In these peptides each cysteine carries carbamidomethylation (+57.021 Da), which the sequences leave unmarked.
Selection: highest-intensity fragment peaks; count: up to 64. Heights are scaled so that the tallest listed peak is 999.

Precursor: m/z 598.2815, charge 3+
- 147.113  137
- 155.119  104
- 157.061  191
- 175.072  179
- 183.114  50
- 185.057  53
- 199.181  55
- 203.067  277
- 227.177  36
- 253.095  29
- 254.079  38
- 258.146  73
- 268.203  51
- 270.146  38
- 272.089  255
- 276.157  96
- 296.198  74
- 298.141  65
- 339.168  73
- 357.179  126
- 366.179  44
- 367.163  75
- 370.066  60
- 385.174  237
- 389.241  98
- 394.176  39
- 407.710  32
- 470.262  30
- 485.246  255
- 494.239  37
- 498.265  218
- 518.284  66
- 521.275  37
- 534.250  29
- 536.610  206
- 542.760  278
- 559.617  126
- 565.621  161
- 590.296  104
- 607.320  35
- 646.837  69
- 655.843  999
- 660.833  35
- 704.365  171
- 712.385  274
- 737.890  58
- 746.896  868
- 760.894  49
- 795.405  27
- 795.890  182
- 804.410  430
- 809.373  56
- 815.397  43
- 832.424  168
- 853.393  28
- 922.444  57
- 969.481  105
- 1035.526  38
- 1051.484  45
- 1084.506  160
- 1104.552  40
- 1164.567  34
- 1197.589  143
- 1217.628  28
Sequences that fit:
* SDS[+79.9663]LILDHQWELEK: secure
Modifications: phosphorylation on S3 | Precursor mass error: +8.1 ppm | Share of listed intensity explained: 76% | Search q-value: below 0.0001 | Observed mass: 1791.823 Da | Order taken from the database: none
Ion assignments: 147.11 y1, 276.16 y2, 389.24 y3, 518.28 y4, 704.37 y5, 832.42 y6, 969.48 y7, 485.25 y7++, 1084.51 y8, 542.76 y8++, 1197.59 y9, 655.84 y10++, 712.39 y11++, 795.89 y12++, 853.39 y13++, 203.07 b2, 370.07 b3, 258.15 y2-H2O, 815.40 y6-NH3, 407.71 y6-H2O++, 534.25 y8-NH3++, 590.30 y9-H2O++, 646.84 y10-H2O++, 746.90 y12-H3PO4++, 804.41 y13-H3PO4++, 185.06 b2-H2O, 272.09 b3-H3PO4, 385.17 b4-H3PO4, 175.07 a2, 565.62 precursor-H3PO4+++, 199.18 int. LI-CO, 227.18 int. LI, 253.10 int. DH, 366.18 int. LDH, 394.18 int. S[+79.9663]LI, 494.24 int. LDHQ

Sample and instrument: The material is from Mus musculus. Conditions of this sample: strain: C57; material: sensorimotor cortex homogenate; treatment: alpha-synuclein preformed fibrils; time: 3 months post-injection; extract: phosphopeptide enrichment (PolyMAC). Proteolysis was carried out with trypsin. These are HCD spectra acquired on Orbitrap Fusion Lumos.